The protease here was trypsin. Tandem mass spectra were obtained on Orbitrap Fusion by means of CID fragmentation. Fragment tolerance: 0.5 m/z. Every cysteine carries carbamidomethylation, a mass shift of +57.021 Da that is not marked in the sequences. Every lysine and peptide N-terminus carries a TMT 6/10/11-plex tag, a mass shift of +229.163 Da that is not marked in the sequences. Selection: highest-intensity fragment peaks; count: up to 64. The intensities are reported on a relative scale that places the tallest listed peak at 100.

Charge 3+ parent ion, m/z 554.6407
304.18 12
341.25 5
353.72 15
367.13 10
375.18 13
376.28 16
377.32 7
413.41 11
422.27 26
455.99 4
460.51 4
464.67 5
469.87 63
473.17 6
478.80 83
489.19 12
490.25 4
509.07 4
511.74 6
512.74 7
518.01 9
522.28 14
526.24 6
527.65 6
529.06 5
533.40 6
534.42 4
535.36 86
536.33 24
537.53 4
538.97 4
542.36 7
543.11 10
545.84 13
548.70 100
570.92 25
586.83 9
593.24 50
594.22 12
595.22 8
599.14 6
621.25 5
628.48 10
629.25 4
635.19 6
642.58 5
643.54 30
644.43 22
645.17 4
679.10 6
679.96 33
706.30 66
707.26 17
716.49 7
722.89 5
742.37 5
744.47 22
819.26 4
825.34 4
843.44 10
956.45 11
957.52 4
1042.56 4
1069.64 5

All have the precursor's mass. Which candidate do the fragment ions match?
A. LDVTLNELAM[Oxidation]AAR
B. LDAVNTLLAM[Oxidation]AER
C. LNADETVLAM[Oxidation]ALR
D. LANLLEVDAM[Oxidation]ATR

The answer is B. Matching b and y ions: 2 for A, 15 for B, 1 for C and 2 for D.

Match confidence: 99%
Interpreted peaks: p-H2O+++ at 548.70, b8++ at 535.36, b7++ at 478.80, y6 at 706.30, b7-H2O++ at 469.87, y5 at 593.24, b11++ at 679.96, b6++ at 422.27, b9++ at 570.92, b12++ at 744.47, y6 iso1 at 707.26, y6++ at 353.72, y4 at 522.28, y3 at 375.18, y2 at 304.18, y5 iso1 at 594.22, b6-H2O++ at 413.41, b7 at 956.45, b4 at 628.48, b6 at 843.44, y9++ at 518.01, b8 at 1069.64, b5 at 742.37, b7 iso1 at 957.52